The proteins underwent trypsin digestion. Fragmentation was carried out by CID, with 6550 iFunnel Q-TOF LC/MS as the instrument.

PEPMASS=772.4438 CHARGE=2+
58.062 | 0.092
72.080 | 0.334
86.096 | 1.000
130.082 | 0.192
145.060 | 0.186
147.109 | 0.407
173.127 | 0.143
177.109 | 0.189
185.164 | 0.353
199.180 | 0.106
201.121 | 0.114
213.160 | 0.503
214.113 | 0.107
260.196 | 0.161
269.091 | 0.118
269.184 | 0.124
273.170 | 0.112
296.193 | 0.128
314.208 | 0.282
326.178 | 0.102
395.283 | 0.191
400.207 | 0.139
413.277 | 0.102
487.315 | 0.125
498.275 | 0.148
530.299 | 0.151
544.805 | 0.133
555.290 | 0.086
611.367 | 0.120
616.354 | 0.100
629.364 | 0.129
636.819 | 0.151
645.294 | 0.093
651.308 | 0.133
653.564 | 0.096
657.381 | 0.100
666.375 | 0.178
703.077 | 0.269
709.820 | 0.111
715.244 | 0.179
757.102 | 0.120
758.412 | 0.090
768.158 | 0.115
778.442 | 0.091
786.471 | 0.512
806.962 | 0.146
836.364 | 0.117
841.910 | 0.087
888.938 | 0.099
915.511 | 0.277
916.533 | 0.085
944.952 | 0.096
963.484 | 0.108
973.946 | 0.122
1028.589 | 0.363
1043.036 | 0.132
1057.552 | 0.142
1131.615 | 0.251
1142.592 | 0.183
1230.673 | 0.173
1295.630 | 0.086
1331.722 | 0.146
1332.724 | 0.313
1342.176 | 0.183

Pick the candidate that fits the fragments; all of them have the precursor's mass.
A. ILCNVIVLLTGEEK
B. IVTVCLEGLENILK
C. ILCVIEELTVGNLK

Answer: B (IVTVCLEGLENILK).

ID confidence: 99%
Peak labels: Imm-V (72.080), Imm-L/I (86.096), int VT-CO (173.127), a2 (185.164), int VT (201.121), b2 (213.160), y2 (260.196), b3-H2O (296.193), b3 (314.208), b4 (413.277), y4 (487.315), b5-H2O (498.275), b6-H2O (611.367), b6 (629.364), y12^2+ (666.375), b7 (758.412), y7 (786.471), y8 (915.511), y9 (1028.589), b10 (1057.552), y10 (1131.615), y11 (1230.673), y12 (1331.722)